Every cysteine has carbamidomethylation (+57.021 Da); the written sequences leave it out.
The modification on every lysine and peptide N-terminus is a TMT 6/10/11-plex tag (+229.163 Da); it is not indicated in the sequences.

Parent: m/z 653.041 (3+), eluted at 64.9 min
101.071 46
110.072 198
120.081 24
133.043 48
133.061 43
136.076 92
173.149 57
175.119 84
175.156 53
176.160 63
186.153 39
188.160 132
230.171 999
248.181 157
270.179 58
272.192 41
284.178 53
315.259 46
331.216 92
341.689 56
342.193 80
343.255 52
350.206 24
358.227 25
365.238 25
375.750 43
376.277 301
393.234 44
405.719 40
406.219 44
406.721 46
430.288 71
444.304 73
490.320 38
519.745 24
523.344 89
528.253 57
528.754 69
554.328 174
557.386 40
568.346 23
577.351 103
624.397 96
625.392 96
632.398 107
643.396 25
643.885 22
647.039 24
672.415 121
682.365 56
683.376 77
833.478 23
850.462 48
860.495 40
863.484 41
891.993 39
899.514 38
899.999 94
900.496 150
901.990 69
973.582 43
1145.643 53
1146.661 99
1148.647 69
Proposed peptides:
1. YKIEN[+0.9840]CLSNK | very high
PTMs: deamidation on N5
Calculated mass: 1956.0959 Da
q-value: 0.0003
Taxon: Felis catus
Residues whose order the peaks leave open: I3-N5, C6-L7
Peaks accounted for:
133.04  immonium C(cam)
136.08  immonium Y
230.17  whole tag
365.24  a1
375.75  b2++
376.28  y1
393.23  b1
490.32  y2
554.33  b5++
577.35  y3
647.04  parent-H2O+++
682.37  b7-NH3++
850.46  y5

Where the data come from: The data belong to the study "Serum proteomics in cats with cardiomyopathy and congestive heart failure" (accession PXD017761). Source organism: Felis catus. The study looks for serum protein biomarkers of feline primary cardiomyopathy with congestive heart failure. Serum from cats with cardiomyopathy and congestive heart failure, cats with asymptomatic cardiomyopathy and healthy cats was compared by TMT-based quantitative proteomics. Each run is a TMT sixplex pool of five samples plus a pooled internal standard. Conditions of this sample: material: serum. The enzyme used for digestion was trypsin. Measured on Q Exactive.